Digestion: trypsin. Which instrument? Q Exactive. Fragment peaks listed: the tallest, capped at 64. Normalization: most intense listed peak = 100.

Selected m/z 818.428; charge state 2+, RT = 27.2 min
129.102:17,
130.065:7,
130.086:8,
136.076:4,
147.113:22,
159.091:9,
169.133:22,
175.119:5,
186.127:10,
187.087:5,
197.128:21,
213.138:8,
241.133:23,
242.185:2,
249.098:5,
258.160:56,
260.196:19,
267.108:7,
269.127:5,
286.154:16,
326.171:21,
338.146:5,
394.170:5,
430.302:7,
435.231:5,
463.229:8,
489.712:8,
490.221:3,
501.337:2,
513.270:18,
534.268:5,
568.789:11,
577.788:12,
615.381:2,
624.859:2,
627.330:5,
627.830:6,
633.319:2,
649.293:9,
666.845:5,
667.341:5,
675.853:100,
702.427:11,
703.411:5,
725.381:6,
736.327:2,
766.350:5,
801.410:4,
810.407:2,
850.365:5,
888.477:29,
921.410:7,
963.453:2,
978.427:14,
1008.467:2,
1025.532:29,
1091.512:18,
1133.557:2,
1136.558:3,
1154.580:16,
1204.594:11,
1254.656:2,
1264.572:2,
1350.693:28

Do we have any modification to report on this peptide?
Negative.

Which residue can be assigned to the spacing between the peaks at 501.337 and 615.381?
The residue mass of asparagine (N) is 114.043, which matches the gap of 114.044.

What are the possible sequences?
WVPVEHADSNAGLLK - near certain, 99%

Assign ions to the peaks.
129.102	y1-H2O
130.086	y1-NH3
147.113	y1
159.091	W immonium
169.133	VP-CO internal
197.128	VP internal
242.185	y2-H2O
249.098	EH-H2O internal
258.160	a2
260.196	y2
267.108	EH internal
286.154	b2
326.171	PVE internal
338.146	EHA internal
430.302	y4
463.229	PVEH internal
501.337	y5
513.270	y10++
534.268	PVEHA internal
568.789	y11-H2O++
577.788	y11++
615.381	y6
627.330	y12++
627.830	y12++ isotope
649.293	PVEHAD internal
666.845	y13-H2O++
667.341	y13-NH3++
675.853	y13++
725.381	y14++
801.410	b7-H2O
888.477	y9
1025.532	y10
1136.558	y11-H2O
1154.580	y11
1350.693	y13

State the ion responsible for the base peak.
The peak at m/z 675.853 belongs to y13++, i.e. the last 13 residues (PVEHADSNAGLLK), charge 2+.

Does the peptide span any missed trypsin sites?
Zero.

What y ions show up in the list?
y1, y2, y4, y5, y6, y9, y10, y11, y12, y13 and y14.